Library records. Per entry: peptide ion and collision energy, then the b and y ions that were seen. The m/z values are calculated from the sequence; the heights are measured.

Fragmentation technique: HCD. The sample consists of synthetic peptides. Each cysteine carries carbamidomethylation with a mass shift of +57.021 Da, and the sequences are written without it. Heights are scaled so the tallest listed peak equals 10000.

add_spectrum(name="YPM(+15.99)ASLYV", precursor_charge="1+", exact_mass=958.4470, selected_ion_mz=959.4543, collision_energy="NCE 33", mz_values=[479.196, 408.159, 566.228, 261.123, 679.312, 281.150, 796.391, 842.375], intensity_values=[10000, 8809, 7856, 6431, 6191, 4285, 3096, 952], annotation=["b4", "b3", "b5", "b2", "b6", "y2", "y7", "b7"])

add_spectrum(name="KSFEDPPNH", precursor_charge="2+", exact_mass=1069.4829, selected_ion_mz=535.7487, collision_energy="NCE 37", mz_values=[464.225, 156.077, 367.172, 607.272, 270.120, 855.363, 915.421, 704.325, 942.395, 216.134], intensity_values=[10000, 7402, 2200, 2100, 900, 700, 700, 600, 600, 500], annotation=["y4", "y1", "y3", "b5", "y2", "y7", "b8", "b6", "y8", "b2"])

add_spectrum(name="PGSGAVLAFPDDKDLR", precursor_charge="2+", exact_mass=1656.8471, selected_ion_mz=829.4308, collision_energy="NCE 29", mz_values=[858.432, 288.203, 1076.537, 1189.621, 1005.500, 370.172, 469.241, 582.325, 653.362, 1288.690, 1370.659, 531.325, 800.430, 646.352, 242.114, 175.119, 752.394, 299.135, 155.081, 1012.510, 761.379, 780.904, 1127.537, 1359.727, 403.230, 1416.748, 1560.802, 595.314, 644.848, 708.878, 503.254, 680.367, 1503.780], intensity_values=[10000, 9600, 9102, 8398, 7998, 6299, 6099, 3501, 3501, 3301, 2700, 2500, 2300, 2200, 1300, 900, 800, 700, 600, 600, 500, 500, 500, 400, 300, 300, 300, 200, 200, 200, 100, 100, 100], annotation=["y7", "y2", "y9", "y10", "y8", "b5", "b6", "b7", "b8", "y11", "b14", "y4", "b9", "y5", "b3", "y1", "y14++", "b4", "b2", "b11", "y6", "y15++", "b12", "y12", "y3", "y13", "y15", "y10++", "y11++", "y13++", "y8++", "y12++", "y14"])

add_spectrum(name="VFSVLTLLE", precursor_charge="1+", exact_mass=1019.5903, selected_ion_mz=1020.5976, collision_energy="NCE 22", mz_values=[760.460, 873.544, 647.376, 546.329, 774.461, 588.360, 475.276, 433.245, 687.429, 261.145, 334.176, 374.229], intensity_values=[10000, 7925, 4905, 2830, 2642, 1510, 1132, 944, 944, 566, 189, 189], annotation=["b7", "b8", "b6", "b5", "y7", "y5", "y4", "b4", "y6", "y2", "b3", "y3"])

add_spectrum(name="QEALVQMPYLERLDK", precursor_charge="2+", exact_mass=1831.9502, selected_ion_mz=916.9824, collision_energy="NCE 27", mz_values=[1033.568, 1292.667, 1164.608, 329.146, 442.230, 541.298, 788.432, 1391.735, 258.108, 669.357, 800.397, 843.930, 531.325, 696.371, 752.913, 773.452, 646.837, 660.367, 852.953, 1504.819], intensity_values=[10000, 5454, 4546, 3181, 3181, 2273, 2273, 2273, 1364, 1364, 1364, 1364, 909, 909, 909, 909, 454, 454, 454, 454], annotation=["y8", "y10", "y9", "b3", "b4", "b5", "y13++", "y11", "b2", "b6", "b7", "b14++", "y4", "y11++", "y12++", "y6", "y10++", "y5", "y14++", "y12"])

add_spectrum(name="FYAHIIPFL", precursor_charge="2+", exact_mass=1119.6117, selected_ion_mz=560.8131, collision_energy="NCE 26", mz_values=[745.403, 376.223, 989.524, 632.319, 421.732, 132.102, 279.170, 842.456, 519.235, 373.205, 495.266, 382.176, 810.487, 489.307, 311.139], intensity_values=[10000, 6201, 4099, 3701, 3401, 2900, 1801, 1300, 1100, 600, 500, 300, 300, 200, 100], annotation=["b6", "y3", "b8", "b5", "b7++", "y1", "y2", "b7", "b4", "b6++", "b8++", "b3", "y7", "y4", "b2"])

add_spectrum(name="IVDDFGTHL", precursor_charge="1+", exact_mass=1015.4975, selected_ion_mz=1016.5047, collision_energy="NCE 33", mz_values=[269.161, 427.230, 574.298, 370.208, 903.421, 885.410, 443.214, 804.352, 689.325, 213.160], intensity_values=[10000, 3501, 3301, 2000, 1899, 1600, 1400, 1200, 1100, 700], annotation=["y2", "y4", "y5", "y3", "y8", "b8", "b4", "y7", "y6", "b2"])

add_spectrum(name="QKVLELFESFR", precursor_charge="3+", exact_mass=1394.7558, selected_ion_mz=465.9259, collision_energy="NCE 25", mz_values=[538.262, 685.330, 409.219, 343.169, 711.440, 598.356, 798.414, 356.229, 175.119, 322.187, 299.682, 399.711, 429.758, 469.313, 634.356, 858.508, 927.457, 269.635, 494.279, 1040.541], intensity_values=[10000, 6499, 5601, 2300, 1700, 1500, 1000, 900, 700, 700, 300, 300, 300, 200, 200, 200, 200, 100, 100, 100], annotation=["y4", "y5", "y3", "y5++", "b6", "b5", "y6", "b3", "y1", "y2", "b5++", "y6++", "b7++", "b4", "y10++", "b7", "y7", "y4++", "b8++", "y8"])

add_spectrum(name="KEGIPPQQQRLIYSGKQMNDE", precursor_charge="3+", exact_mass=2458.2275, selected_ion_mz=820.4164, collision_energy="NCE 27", mz_values=[1016.499, 428.250, 258.145, 1101.552, 967.973, 1166.073, 694.904, 912.510, 848.462, 976.539, 1042.059], intensity_values=[10000, 1904, 952, 952, 714, 714, 476, 476, 238, 238, 238], annotation=["y17++", "b4", "b2", "y19++", "y16++", "y20++", "b12++", "b16++", "b15++", "b17++", "b18++"])

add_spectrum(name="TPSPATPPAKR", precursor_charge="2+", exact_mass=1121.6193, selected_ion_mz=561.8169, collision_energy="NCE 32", mz_values=[837.494, 568.357, 419.251, 924.526, 199.108, 462.767, 669.404, 511.293, 286.140, 740.441, 175.119, 555.277, 335.206, 471.304, 284.682, 454.230, 383.193, 948.515, 1021.579, 370.724], intensity_values=[10000, 9902, 8901, 5601, 5200, 4600, 3601, 3101, 2600, 2100, 1100, 800, 700, 700, 600, 500, 200, 200, 200, 100], annotation=["y8", "y5", "y8++", "y9", "b2", "y9++", "y6", "y10++", "b3", "y7", "y1", "b6", "y6++", "y4", "y5++", "b5", "b4", "b10", "y10", "y7++"])

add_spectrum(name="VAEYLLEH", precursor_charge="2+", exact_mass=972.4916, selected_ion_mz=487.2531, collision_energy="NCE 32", mz_values=[156.077, 171.113, 285.119, 398.203, 874.430, 511.287, 674.351, 803.393], intensity_values=[10000, 1700, 1700, 1400, 1200, 1000, 900, 700], annotation=["y1", "b2", "y2", "y3", "y7", "y4", "y5", "y6"])

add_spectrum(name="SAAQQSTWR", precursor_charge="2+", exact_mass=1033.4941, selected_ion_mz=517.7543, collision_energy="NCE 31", mz_values=[677.337, 549.278, 159.076, 876.432, 805.395, 230.114, 462.246, 361.198, 175.119, 358.172, 403.201, 438.720, 486.231], intensity_values=[10000, 6099, 5898, 5298, 4700, 1899, 1700, 1500, 1400, 700, 400, 300, 300], annotation=["y5", "y4", "b2", "y7", "y6", "b3", "y3", "y2", "y1", "b4", "y6++", "y7++", "b5"])

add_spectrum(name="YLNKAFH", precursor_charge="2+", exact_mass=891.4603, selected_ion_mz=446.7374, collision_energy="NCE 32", mz_values=[156.077, 616.320, 303.145, 374.182, 729.404, 502.277, 365.206, 277.155, 308.664, 590.330, 391.198, 737.398], intensity_values=[10000, 7700, 5298, 4600, 4099, 3000, 2200, 2100, 1500, 900, 500, 400], annotation=["y1", "y5", "y2", "y3", "y6", "y4", "y6++", "b2", "y5++", "b5", "b3", "b6"])